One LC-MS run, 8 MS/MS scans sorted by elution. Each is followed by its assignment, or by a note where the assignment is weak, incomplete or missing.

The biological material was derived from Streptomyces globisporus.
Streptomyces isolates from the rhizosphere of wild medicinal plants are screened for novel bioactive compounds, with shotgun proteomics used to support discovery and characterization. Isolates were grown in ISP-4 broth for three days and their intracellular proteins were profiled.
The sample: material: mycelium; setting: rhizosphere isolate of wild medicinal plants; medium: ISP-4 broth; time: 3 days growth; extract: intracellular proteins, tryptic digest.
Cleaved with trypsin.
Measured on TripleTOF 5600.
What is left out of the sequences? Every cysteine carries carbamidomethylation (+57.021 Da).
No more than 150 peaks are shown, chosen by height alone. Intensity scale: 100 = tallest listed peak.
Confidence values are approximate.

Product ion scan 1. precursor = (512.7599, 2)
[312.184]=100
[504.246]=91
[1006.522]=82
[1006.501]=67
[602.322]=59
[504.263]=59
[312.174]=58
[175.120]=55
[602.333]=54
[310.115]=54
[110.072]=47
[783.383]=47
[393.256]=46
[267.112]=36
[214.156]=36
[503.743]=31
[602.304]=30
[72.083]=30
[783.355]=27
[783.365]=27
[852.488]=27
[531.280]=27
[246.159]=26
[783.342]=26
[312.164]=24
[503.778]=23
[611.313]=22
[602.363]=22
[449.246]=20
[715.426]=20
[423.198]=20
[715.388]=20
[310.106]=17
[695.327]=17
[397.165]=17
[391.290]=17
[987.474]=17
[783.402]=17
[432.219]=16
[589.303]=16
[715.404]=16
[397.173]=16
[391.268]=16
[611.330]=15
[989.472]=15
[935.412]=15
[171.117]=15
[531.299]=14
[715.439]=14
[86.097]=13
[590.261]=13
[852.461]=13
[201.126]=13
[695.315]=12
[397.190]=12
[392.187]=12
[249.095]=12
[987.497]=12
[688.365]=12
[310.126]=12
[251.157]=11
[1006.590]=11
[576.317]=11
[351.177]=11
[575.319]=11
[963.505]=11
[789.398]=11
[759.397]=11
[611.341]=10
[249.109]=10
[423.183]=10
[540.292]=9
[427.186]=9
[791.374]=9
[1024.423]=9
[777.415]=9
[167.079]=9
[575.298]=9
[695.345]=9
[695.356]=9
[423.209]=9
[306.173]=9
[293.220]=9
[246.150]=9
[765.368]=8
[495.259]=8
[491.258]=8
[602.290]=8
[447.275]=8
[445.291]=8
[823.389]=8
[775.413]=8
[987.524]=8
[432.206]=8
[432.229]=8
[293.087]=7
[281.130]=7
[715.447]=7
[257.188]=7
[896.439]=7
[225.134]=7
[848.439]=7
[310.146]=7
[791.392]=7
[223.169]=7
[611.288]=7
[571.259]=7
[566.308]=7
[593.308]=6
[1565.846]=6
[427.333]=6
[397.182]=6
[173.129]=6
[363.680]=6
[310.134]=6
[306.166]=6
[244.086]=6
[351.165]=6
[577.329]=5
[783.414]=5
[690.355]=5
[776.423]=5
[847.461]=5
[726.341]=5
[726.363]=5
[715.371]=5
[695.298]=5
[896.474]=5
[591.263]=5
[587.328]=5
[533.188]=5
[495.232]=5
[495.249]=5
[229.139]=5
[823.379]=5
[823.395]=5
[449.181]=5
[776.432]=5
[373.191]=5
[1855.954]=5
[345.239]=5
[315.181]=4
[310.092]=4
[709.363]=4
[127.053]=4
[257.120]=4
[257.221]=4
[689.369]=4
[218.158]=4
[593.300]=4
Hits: {"[Carbamyl]-EHIAVGEAR": "85%"}
PTMs: carbamylation on the N-terminus; Formula: C42H69N15O15; Theoretical neutral mass: 1023.5098 Da; Mass error: -4.4 ppm; Cleavages seen: 7 of 8; Taxon: Streptomyces globisporus; Residues the ladder does not order: G6-E7
Ion assignments: immonium V (72.083); immonium L/I (86.097); immonium H (110.072); y1 (175.120); y2 (246.159); b2 (310.115); b3 (423.198); y4 (432.219); precursor-NH3++ (504.246); y5 (531.280); b5-H2O (575.298); b5 (593.300); y6 (602.322); y7 (715.404); y8 (852.461)

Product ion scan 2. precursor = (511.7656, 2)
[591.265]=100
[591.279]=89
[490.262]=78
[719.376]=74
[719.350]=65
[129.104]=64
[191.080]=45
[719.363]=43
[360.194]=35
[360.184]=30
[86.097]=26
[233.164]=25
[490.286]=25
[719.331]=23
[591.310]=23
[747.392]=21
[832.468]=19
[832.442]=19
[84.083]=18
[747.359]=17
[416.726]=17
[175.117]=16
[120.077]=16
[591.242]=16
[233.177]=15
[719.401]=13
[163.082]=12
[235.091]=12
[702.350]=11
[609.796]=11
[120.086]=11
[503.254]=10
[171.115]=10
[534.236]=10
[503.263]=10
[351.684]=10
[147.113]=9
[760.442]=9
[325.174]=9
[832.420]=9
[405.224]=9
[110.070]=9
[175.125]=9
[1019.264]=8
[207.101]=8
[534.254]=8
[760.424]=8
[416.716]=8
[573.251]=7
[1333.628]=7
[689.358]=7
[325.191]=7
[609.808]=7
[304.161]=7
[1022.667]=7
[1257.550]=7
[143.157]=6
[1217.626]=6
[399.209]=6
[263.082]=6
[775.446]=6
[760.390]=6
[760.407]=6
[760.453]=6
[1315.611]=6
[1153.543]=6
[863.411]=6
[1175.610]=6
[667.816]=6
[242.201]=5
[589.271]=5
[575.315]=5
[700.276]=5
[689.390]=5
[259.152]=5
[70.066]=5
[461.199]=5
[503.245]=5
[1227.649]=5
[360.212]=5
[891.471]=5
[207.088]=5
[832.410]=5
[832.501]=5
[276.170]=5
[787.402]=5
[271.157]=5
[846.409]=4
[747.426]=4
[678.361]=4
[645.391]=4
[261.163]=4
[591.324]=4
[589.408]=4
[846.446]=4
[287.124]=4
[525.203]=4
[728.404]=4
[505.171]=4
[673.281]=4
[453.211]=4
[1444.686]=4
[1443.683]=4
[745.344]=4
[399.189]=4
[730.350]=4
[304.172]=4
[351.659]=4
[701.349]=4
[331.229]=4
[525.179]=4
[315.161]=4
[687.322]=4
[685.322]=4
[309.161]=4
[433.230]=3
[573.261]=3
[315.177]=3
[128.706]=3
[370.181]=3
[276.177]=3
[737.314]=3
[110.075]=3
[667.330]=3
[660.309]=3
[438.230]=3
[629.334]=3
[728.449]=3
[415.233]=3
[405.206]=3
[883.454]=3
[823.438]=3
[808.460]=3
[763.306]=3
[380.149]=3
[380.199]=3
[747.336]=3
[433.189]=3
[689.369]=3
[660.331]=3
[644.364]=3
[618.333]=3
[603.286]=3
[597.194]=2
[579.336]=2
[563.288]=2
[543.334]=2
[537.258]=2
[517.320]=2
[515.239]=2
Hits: {"[Carbamyl]-FIKGETER": "90%"}
PTMs: carbamylation on the N-terminus; Formula: C44H71N13O15; Theoretical neutral mass: 1021.5193 Da; Mass error: -2.6 ppm; Cleavages seen: 7 of 7; Residues the ladder does not order: none
Ion assignments: immonium L/I (86.097); immonium F (120.077); y1 (175.117); b1 (191.080); a2 (276.170); b2 (304.161); int(KGE) (315.161); y6++ (360.184); b6++ (360.194); y3 (405.206); b3-NH3 (415.233); y7++ (416.726); precursor-NH3++ (503.254); y4 (534.254); y5-H2O (573.261); y5 (591.279); b6-H2O (701.349); b6-NH3 (702.350); y6 (719.363); b6 (719.376); y7 (832.442)

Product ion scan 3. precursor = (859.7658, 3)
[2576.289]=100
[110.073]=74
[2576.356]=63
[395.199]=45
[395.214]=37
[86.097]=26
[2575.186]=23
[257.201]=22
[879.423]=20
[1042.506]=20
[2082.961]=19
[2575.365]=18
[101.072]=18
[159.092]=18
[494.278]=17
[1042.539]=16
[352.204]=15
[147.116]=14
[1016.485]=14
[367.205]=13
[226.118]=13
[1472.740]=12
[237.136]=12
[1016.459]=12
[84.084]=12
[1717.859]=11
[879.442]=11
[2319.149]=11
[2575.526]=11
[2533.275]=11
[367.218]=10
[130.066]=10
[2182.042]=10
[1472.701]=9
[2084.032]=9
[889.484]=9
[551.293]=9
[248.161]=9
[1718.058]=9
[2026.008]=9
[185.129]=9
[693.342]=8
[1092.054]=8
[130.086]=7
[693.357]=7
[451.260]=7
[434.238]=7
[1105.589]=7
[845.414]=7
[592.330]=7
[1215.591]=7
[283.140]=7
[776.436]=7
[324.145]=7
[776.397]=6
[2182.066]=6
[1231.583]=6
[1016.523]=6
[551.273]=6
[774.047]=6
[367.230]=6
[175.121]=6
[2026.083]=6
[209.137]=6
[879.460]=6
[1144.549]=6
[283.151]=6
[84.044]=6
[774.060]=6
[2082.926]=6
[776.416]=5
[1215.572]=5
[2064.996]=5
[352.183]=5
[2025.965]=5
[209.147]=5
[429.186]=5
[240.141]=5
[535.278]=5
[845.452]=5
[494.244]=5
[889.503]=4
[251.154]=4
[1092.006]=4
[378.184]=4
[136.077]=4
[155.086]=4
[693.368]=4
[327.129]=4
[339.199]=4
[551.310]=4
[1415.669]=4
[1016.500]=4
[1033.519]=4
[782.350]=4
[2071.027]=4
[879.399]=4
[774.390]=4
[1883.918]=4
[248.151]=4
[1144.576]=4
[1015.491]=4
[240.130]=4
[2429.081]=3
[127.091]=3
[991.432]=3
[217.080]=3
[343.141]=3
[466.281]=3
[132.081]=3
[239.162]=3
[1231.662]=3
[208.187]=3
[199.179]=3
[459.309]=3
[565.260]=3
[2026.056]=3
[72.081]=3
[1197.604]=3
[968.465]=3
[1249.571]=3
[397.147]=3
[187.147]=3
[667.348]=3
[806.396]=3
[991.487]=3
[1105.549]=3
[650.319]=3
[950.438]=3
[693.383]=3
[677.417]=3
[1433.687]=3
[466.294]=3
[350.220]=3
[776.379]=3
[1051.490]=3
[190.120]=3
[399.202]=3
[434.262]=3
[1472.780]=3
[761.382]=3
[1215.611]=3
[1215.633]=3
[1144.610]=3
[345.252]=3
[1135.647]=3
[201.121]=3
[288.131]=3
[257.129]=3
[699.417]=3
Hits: {"[Carbamyl]-TLHVGPQITDGSLAQHWTGTWTK": "85%"}
PTMs: carbamylation on the N-terminus; Formula: C115H173N33O35; Theoretical neutral mass: 2576.2772 Da; Mass error: -0.6 ppm; Cleavages seen: 14 of 22; Taxon: Streptomyces globisporus; Residues the ladder does not order: T1-H3, P6-Q7, T9-D10, G11-L13, T18-G19, T22-K23
Ion assignments: immonium V (72.081); immonium Q-NH3 (84.044); immonium L/I (86.097); immonium Q (101.072); immonium H (110.073); y1-NH3 (130.086); immonium W (159.092); b2-H2O (240.130); y2 (248.161); int(GPQ) (283.140); int(LHV) (350.220); a3 (367.205); b3 (395.199); y3 (434.238); a4 (466.281); b4 (494.278); y4 (535.278); b5 (551.293); y6 (693.357); b7 (776.397); y7 (879.442); b8 (889.484); y8 (1016.500); y19-H2O++ (1033.519); y19++ (1042.506); y20++ (1092.054); b10 (1105.549); y9 (1144.549); b11-H2O (1144.576); y10-H2O (1197.604); y10 (1215.591); b12-H2O (1231.583); y13 (1472.740); b19-NH3 (2025.965); y19 (2084.032)

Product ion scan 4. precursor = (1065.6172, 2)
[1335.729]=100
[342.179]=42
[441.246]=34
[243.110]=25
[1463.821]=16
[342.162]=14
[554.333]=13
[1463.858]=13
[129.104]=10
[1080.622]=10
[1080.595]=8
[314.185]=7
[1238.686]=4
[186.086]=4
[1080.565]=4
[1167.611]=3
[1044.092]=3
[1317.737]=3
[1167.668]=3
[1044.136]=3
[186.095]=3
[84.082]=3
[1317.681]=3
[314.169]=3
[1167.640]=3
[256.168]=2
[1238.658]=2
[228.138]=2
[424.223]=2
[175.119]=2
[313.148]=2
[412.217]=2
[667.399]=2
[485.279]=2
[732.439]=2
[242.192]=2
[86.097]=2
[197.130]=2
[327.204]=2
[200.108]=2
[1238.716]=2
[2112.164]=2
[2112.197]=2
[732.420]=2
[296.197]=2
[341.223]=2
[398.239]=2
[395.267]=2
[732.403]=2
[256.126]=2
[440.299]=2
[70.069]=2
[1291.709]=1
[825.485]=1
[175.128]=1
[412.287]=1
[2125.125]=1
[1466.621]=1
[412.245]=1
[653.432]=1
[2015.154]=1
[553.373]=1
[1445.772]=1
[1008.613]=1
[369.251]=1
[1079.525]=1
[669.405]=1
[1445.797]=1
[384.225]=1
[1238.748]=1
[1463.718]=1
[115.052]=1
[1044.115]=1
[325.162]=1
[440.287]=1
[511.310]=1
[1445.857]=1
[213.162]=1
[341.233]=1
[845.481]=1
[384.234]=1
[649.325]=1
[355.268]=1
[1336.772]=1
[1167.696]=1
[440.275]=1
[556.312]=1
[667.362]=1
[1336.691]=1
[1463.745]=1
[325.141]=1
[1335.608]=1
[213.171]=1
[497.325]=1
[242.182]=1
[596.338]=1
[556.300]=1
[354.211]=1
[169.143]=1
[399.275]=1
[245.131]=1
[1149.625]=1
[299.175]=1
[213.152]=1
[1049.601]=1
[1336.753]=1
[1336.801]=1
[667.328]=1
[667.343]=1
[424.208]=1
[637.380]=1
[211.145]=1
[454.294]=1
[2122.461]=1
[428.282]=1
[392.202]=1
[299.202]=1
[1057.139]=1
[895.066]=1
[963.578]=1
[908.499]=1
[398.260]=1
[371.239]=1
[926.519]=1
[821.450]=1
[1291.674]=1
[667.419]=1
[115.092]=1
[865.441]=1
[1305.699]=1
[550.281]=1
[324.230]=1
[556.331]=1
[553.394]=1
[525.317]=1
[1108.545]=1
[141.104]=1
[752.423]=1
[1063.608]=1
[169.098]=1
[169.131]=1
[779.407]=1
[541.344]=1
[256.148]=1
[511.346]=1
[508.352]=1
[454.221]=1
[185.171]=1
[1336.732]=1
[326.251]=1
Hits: {"[Carbamyl]-AAGVVLLKPASPGTGVIAGGPVR": "90%"}
PTMs: carbamylation on the N-terminus; Formula: C95H164N28O27; Theoretical neutral mass: 2129.2321 Da; Mass error: -5.7 ppm; Cleavages seen: 17 of 22; Taxon: Streptomyces globisporus; Residues the ladder does not order: P12-T14, G15-V16, P21-V22
Ion assignments: immonium K-NH3 (84.082); immonium L/I (86.097); b1 (115.052); int(PA-CO) (141.104); int(PA) (169.098); y1 (175.119); b2 (186.086); int(PV) (197.130); int(VL) (213.162); b3 (243.110); int(GVV) (256.168); int(ASPG) (313.148); a4 (314.185); int(AGVV) (327.204); b4 (342.179); y3-NH3 (354.211); int(LLK) (355.268); int(GVVL) (369.251); y3 (371.239); int(KPAS) (384.225); int(PGTGV) (412.217); b5 (441.246); y5 (485.279); b6 (554.333); y6 (556.312); b7 (667.419); y7 (669.405); y16++ (732.420); y9 (825.485); y22++ (1008.613); y12-NH3 (1063.608); y12 (1080.622); y13-H2O (1149.625); y13 (1167.640); y14 (1238.686); y15-H2O (1317.737); y15 (1335.729); y15 M+1 (1336.732); y16-H2O (1445.797); y16 (1463.821)

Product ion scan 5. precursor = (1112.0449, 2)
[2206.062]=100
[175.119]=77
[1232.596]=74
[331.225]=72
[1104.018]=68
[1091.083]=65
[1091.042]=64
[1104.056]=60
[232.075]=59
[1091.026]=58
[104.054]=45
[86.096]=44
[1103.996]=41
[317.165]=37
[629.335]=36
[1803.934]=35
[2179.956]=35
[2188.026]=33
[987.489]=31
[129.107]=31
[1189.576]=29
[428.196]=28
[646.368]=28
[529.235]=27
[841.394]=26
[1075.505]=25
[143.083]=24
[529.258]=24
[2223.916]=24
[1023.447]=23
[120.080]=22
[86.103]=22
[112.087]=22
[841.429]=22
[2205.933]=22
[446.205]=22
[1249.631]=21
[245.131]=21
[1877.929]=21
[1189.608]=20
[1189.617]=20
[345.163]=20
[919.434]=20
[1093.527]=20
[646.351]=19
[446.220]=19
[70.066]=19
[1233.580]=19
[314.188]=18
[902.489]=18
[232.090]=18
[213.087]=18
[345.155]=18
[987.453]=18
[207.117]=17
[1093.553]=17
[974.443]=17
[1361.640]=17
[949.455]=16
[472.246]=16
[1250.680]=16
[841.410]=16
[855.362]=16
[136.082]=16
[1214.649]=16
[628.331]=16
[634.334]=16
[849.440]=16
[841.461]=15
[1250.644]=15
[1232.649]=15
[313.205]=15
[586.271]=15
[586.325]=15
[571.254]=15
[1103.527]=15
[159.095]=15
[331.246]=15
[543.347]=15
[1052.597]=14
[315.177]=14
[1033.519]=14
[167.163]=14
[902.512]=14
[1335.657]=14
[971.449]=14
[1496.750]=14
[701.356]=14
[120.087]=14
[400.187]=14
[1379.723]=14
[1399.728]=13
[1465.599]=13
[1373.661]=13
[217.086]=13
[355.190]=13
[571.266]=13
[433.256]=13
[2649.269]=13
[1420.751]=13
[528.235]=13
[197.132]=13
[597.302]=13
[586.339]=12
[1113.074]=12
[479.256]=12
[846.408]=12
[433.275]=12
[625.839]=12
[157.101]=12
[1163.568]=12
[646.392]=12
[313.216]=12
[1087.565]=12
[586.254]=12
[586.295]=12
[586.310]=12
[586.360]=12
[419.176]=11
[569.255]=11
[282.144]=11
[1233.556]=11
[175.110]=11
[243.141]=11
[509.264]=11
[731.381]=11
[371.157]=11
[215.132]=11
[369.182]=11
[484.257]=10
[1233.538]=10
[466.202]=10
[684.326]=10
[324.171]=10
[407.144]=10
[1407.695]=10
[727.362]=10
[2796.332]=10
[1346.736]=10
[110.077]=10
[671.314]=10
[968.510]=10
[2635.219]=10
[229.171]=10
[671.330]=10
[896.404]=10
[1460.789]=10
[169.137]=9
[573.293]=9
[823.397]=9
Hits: {"[Carbamyl]-GMLTTGQLEPFFPDLSDRR": "40%"}
Ion assignments: immonium P (70.066); immonium L/I (86.096); immonium M (104.054); immonium R-NH3 (112.087); immonium F (120.080); y1 (175.119); b2 (232.075); y2-NH3 (314.188); a3 (317.165); y2 (331.225); b3 (345.163); b4-H2O (428.196); b4 (446.205); b5-H2O (529.235); b6-H2O (586.271); y5-NH3 (629.335); y5 (646.368); y7-NH3 (841.410); b9 (974.443); y8-H2O (987.489); precursor-NH3++ (1103.527); y10-NH3 (1232.596); y10 (1249.631); y10 M+1 (1250.644); y11-NH3 (1361.640)

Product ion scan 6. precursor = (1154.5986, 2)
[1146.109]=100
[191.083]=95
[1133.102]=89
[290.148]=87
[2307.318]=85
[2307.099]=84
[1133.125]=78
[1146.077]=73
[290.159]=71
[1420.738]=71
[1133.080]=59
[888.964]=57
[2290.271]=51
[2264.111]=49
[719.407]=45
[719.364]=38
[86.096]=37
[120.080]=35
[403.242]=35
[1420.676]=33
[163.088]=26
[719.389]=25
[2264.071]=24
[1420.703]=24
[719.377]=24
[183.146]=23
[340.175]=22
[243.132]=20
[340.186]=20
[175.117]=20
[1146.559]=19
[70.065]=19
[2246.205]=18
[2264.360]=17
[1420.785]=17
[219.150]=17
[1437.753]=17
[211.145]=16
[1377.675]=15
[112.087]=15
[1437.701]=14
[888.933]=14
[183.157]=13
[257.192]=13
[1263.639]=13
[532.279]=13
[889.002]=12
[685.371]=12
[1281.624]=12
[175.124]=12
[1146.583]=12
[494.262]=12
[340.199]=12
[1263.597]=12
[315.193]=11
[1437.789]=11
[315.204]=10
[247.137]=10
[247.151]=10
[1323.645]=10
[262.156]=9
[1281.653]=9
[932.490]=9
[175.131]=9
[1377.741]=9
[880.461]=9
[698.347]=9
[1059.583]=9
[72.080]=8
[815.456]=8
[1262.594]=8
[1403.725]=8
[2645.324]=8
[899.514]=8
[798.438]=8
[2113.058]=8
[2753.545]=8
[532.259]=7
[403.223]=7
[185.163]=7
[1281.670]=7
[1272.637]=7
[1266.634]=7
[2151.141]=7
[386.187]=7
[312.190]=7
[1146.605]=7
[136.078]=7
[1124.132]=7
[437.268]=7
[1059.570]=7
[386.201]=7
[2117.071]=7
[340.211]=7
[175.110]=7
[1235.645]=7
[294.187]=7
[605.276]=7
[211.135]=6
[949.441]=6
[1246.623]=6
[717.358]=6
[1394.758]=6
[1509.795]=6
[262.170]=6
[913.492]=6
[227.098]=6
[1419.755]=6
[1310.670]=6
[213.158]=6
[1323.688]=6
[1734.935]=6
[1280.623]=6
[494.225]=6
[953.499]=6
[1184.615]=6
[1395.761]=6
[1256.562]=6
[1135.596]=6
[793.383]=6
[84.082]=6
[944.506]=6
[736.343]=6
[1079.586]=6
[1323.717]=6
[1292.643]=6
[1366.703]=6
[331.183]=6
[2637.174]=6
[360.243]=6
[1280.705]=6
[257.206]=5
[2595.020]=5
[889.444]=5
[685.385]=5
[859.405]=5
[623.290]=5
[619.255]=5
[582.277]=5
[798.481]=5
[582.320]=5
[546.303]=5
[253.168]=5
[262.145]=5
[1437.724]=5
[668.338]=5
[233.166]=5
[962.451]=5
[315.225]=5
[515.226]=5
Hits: {"[Carbamyl]-FVIEPLEPGFGYTLGNSLRR": "40%"}
Ion assignments: immonium P (70.065); immonium V (72.080); immonium L/I (86.096); immonium R-NH3 (112.087); immonium F (120.080); immonium Y (136.078); a1 (163.088); y1 (175.117); b1 (191.083); a2 (262.156); b2 (290.148); int(IEP) (340.186); int(TLGN) (386.201); b3 (403.242); int(PLEPG) (494.262); b4 (532.279); y6-NH3 (685.371); y13++ (719.389); y16-NH3++ (880.461); y16++ (888.964); y8-NH3 (899.514); y17-H2O++ (944.506); y17++ (953.499); y19++ (1059.570); y9 (1079.586); precursor-NH3++ (1146.109); precursor-NH3++ M+1 (1146.605); y11-NH3 (1266.634); y12-NH3 (1323.688); y13-H2O (1419.755); y13-NH3 (1420.738); y13 (1437.753); b19-NH3 (2117.071)

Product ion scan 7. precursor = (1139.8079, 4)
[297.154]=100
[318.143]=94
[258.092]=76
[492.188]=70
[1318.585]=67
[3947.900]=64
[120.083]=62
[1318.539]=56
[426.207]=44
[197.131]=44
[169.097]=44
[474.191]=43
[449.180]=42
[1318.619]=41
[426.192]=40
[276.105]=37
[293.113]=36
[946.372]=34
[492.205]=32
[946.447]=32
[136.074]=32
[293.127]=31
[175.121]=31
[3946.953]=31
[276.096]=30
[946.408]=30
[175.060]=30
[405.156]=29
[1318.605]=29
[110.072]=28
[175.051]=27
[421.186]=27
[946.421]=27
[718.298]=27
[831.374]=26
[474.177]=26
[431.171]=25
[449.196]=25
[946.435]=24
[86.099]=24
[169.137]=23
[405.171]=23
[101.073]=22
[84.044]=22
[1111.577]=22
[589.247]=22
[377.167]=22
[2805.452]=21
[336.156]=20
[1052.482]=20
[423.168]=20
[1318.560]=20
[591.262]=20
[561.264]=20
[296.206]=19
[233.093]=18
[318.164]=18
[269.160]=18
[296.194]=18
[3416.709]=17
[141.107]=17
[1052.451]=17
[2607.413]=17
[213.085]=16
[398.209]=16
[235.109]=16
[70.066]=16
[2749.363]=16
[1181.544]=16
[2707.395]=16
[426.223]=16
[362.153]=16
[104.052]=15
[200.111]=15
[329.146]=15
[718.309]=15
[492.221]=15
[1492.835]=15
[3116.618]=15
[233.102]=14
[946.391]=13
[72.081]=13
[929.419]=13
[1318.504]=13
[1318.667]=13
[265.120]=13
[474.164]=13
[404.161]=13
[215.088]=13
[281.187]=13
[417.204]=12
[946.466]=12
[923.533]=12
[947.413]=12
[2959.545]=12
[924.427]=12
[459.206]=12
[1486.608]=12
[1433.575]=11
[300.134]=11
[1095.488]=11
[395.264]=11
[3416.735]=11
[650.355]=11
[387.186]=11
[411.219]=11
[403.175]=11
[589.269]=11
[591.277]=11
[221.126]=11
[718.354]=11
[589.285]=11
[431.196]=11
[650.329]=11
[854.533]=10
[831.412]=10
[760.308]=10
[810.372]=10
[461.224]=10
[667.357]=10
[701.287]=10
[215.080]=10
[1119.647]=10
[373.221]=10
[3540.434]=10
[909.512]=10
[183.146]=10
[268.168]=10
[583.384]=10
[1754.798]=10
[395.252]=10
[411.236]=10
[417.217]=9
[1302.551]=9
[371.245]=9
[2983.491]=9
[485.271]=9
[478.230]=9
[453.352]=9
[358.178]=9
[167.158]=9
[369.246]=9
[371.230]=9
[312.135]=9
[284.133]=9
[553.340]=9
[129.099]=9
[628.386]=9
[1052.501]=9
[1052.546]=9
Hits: {"[Carbamyl]-MTFSVPAQEYELDPVVVSALDKLLILHADHEQNCSTSTVR": "40%"}
Ion assignments: immonium P (70.066); immonium V (72.081); immonium E-H2O (84.044); immonium L/I (86.099); immonium M (104.052); immonium H (110.072); immonium F (120.083); immonium Y (136.074); b1 (175.051); y1 (175.121); b2-H2O (258.092); int(VPA) (268.168); b2 (276.105); int(AQE) (329.146); int(TFS) (336.156); int(VSAL) (371.230); int(STST) (377.167); int(SALD) (387.186); int(PVVV) (395.264); b3-H2O (405.156); b3 (423.168); b4-H2O (492.188); int(PVVVSA) (553.340); y10++ (591.262); y6 (650.355); int(PAQEYE) (718.309); y7 (810.372); y8 (924.427); y9 (1052.482); y19++ (1111.577); y10 (1181.544); y11 (1318.585); y13-H2O (1486.608); y15 (1754.798); y24 (2707.395)

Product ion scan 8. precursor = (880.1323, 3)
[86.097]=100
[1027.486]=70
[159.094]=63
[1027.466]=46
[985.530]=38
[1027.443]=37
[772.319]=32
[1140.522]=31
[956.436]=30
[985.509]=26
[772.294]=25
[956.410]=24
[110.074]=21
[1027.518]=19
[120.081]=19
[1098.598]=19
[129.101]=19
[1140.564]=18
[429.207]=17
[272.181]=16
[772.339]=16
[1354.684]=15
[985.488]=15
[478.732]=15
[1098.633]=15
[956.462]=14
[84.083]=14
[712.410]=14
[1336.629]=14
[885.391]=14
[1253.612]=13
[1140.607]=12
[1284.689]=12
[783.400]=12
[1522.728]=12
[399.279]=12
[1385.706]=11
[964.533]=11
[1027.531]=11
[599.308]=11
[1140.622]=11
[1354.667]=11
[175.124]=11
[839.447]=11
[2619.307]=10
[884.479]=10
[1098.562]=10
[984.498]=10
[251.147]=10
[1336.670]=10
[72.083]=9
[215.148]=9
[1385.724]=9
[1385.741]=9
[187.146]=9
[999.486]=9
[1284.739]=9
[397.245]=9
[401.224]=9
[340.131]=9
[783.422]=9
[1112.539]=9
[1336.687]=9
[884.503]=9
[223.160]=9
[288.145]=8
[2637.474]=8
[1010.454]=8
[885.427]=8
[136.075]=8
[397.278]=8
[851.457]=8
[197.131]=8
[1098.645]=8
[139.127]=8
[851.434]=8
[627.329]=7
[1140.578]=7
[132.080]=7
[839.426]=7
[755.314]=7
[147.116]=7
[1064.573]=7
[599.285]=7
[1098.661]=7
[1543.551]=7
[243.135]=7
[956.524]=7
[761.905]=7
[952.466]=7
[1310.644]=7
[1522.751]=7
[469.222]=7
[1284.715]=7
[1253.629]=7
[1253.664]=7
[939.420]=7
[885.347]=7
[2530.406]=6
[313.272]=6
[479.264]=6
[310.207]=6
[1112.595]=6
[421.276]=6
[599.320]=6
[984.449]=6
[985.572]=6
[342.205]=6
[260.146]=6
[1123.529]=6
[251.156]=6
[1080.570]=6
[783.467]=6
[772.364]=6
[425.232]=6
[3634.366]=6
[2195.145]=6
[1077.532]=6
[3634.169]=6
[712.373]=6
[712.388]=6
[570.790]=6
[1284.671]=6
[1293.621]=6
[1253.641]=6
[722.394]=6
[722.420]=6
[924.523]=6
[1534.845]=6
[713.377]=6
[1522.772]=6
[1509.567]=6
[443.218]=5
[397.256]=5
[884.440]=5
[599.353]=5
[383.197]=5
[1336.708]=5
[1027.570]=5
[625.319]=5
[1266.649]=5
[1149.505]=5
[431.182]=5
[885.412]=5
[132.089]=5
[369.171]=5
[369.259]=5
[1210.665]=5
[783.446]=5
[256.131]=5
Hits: {"[Carbamyl]-AQREEDLAALLTWLTTALSDHIK": "30%"}
Ion assignments: immonium L/I (86.097); immonium H (110.074); y1-H2O (129.101); immonium W (159.094); y3 (397.256); b8++ (478.732); b10++ (570.790); y5 (599.308); b11++ (627.329); y6 (712.410); b6 (772.319); y7 (783.422); y8 (884.479); b7 (885.391); b8-NH3 (939.420); b8 (956.436); y9 (985.530); a9 (999.486); b9-NH3 (1010.454); b9 (1027.486); y10 (1098.598); b10-NH3 (1123.529); b10 (1140.564); b11 (1253.664); y11 (1284.689); b12-H2O (1336.687); b12 (1354.684); y12 (1385.741); b13-H2O (1522.751)